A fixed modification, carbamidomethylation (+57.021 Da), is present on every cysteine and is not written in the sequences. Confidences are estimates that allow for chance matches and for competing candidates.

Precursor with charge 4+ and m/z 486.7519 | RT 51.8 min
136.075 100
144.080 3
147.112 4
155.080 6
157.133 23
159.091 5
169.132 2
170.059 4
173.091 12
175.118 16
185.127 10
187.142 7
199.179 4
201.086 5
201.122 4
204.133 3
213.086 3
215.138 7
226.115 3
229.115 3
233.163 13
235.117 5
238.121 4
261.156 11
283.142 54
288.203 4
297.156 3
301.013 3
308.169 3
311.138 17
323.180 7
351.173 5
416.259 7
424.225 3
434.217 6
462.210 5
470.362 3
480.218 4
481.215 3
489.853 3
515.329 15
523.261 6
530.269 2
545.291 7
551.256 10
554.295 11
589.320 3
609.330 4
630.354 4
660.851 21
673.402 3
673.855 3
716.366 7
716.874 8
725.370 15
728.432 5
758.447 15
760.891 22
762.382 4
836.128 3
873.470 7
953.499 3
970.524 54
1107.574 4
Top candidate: YFLAEGGVHPDKDVQIR
Conf.: almost certain
Intensity explained: 72%; Species: Nitrospira moscoviensis; Observed mass: 1942.978 Da; Residues whose order the peaks leave open: Y1-F2, G6-V8
Fragment ions:
| m/z | ion |
|---|---|
| 175.118 | y1 |
| 288.203 | y2 |
| 416.259 | y3 |
| 515.329 | y4 |
| 630.354 | y5 |
| 758.447 | y6 |
| 873.470 | y7 |
| 970.524 | y8 |
| 1107.574 | y9 |
| 554.295 | y9^2+ |
| 660.851 | y12^2+ |
| 725.370 | y13^2+ |
| 760.891 | y14^2+ |
| 545.291 | y15^3+ |
| 311.138 | b2 |
| 424.225 | b3 |
| 953.499 | y8-NH3 |
| 716.366 | y13-H2O^2+ |
| 283.142 | a2 |
| 157.133 | int LA-CO |
| 173.091 | int AE-CO |
| 185.127 | int LA |
| 201.086 | int AE |
| 213.086 | int PD |
| 235.117 | int HP |
| 351.173 | int GGVH |
| 136.075 | immonium Y |

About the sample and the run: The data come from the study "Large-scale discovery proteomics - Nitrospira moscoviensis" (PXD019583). Biological source: Nitrospira moscoviensis. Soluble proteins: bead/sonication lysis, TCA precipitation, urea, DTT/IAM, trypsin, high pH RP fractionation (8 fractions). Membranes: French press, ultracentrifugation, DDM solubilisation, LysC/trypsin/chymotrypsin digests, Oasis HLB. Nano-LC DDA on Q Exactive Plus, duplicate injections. Recorded for this sample: run type: fraction series; strain: M-1; genome: NZ_CP011801.1; material: cells; medium: NOB mineral salts medium with nitrite; setting: membrane bioreactor, steady state; extract: soluble protein fraction, high pH reversed-phase fractionated; fraction: high pH fraction 4. Enzyme used for proteolysis: trypsin.